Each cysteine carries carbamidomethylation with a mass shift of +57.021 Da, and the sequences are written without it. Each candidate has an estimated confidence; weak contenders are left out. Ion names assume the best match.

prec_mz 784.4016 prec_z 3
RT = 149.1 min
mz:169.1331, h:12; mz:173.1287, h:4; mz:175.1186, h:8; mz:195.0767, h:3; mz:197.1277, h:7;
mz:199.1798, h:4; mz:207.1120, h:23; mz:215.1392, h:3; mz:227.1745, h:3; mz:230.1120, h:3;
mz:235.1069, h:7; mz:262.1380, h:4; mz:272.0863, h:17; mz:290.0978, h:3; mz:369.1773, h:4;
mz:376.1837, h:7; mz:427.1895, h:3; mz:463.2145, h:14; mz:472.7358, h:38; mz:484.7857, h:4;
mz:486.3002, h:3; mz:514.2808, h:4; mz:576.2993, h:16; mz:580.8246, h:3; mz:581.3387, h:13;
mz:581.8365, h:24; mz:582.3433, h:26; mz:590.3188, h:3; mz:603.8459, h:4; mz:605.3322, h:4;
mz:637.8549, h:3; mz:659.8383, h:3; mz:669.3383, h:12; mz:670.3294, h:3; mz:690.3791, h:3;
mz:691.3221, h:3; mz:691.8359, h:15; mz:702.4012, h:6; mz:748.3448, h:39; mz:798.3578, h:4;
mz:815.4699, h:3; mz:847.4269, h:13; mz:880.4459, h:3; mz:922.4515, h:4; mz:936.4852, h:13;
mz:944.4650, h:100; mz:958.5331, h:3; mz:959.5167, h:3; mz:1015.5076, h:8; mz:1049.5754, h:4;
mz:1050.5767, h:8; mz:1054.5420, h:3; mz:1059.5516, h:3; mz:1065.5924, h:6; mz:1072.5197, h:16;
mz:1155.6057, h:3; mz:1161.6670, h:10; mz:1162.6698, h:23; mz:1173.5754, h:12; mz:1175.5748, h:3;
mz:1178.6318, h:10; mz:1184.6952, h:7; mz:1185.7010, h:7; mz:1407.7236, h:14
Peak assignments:
ion	m/z
y(2)	262.14
y(4)	376.18
y(5)	463.21
y(6)	576.30
y(7)	691.32
y(8)	748.34
y(9)	847.43
y(10)	944.47
y(10)(2+)	472.74
y(11)	1015.51
y(12)	1072.52
y(13)	1173.58
b(2)	235.11
b(6)	669.34
b(9)	936.49
b(10)	1049.58
b(11)	1178.63
b(14)	1407.72
b(13)-18(2+)	659.84
a(2)	207.11
int PV-28	169.13
int PV	197.13
int LL-28	199.18
int LL	227.17
int TGA	230.11
int PVGD	369.18
Hits:
#1 SFPLHSPGLLETGAPVGDISGGDK, high, 99%
Chemical formula: C104H163N27O35; Monoisotopic mass: 2350.1805 Da; Precursor mass error: +1.1 ppm; Explained intensity: 61%; Cleavages seen: 15 of 23; Organism: Homo sapiens; Order not fixed by the main ion series: S1-F2, P3-S6, P7-L9, D23-K24

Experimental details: Origin (species): Homo sapiens. Experimental condition: strain: K562; treatment: none (nuclear proteome); extract: nuclear extract, FASP digest; method: label-free, SAX fractionation; fraction: SAX pH 6. Fragment ions were generated by HCD.